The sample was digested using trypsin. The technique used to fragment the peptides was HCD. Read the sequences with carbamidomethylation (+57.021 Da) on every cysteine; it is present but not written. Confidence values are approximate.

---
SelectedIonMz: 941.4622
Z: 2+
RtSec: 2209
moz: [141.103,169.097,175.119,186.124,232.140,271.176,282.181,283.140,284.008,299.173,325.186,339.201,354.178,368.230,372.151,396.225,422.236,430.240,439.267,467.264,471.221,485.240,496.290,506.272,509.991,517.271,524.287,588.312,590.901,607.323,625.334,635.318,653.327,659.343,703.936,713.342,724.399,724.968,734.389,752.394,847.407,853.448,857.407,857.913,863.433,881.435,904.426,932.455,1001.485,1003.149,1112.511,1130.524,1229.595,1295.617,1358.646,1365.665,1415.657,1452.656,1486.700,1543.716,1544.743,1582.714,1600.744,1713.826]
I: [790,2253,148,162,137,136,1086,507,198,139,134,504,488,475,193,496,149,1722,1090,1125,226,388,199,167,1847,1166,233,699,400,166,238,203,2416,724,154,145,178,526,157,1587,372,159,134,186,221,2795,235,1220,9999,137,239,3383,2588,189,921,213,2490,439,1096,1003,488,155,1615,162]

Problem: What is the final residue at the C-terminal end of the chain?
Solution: That is arginine (R).

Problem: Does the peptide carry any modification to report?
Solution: No, there is none to report.

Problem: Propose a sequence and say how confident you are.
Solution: PALGGAGEVEPGGMAASPTGR
Probability: 0.99

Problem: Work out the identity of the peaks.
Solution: a2 = 141.103, b2 = 169.097, y1 = 175.119, y2 = 232.140, b3 = 282.181, int. ALGG = 299.173, b4 = 339.201, a5 = 368.230, b5 = 396.225, y4 = 430.240, a6 = 439.267, b6 = 467.264, a7 = 496.290, b7-H2O = 506.272, y5 = 517.271, b7 = 524.287, y6 = 588.312, a8 = 625.334, b8-H2O = 635.318, b8 = 653.327, y7 = 659.343, a9 = 724.399, b9-H2O = 734.389, b9 = 752.394, y9 = 847.407, a10 = 853.448, y19^2+ = 857.407, y19^2+ 13C = 857.913, b10-H2O = 863.433, b10 = 881.435, y10 = 904.426, precursor-H2O^2+ = 932.455, y11 = 1001.485, y12-H2O = 1112.511, y12 = 1130.524, y13 = 1229.595, y14 = 1358.646, b16 = 1365.665, y15 = 1415.657, y16 = 1486.700, y17 = 1543.716, y18-H2O = 1582.714, y18 = 1600.744, y19 = 1713.826

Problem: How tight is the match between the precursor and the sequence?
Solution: The error is +2.5 ppm, given a calculated m/z of 941.4598.

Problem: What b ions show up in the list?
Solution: b2, b3, b4, b5, b6, b7, b8, b9, b10 and b16.

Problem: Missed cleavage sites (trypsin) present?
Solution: None.

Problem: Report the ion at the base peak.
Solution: The ion observed at m/z 1001.485 is y11. It represents the last 11 residues (PGGMAASPTGR), charge 1+.